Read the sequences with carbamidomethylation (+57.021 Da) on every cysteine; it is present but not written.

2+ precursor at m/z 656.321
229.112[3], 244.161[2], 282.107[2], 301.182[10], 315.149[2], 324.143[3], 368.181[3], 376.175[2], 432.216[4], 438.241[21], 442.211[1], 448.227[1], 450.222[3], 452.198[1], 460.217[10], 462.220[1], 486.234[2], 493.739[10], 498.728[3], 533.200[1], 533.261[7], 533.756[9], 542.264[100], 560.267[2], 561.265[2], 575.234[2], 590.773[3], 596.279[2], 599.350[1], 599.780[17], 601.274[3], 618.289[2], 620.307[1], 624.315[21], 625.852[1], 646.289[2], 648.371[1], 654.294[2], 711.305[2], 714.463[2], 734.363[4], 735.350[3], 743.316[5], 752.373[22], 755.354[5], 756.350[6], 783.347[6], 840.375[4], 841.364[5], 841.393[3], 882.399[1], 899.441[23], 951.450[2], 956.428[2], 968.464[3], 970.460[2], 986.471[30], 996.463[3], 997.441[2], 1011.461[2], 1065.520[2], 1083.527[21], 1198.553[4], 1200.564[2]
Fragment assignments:
- b2, 229.112
- y2, 244.161
- y3, 301.182
- internal-WH, 324.143
- y6-NH3++, 368.181
- y4, 438.241
- y7++, 450.222
- internal-QWH, 452.198
- y8++, 493.739
- y9-H2O++, 533.261
- y9-NH3++, 533.756
- y9++, 542.264
- b5, 560.267
- y10-H2O++, 590.773
- y10++, 599.780
- y5, 624.315
- internal-PSFQW, 646.289
- y6-NH3, 735.350
- y6, 752.373
- internal-PSFQWH, 783.347
- y7-NH3, 882.399
- y7, 899.441
- y8-H2O, 968.464
- y8, 986.471
- b8, 1011.461
- y9-H2O, 1065.520
- y9, 1083.527
- y10, 1198.553
Likeliest peptide: IDPSFQWHGPK - 99%
Mods: none; Calculated monoisotopic mass: 1310.6408 Da; Explained intensity: 77%; Cleavages seen: 9 of 10; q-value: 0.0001; Cleavage: one end was not made by the enzyme; Stretches of unproven order: P10-K11

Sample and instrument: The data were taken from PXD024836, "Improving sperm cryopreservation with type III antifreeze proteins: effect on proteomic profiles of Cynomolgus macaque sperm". Sample conditions: organism: Macaca fascicularis; material: sperm. The sample was digested using trypsin. MS/MS acquired on timsTOF Pro.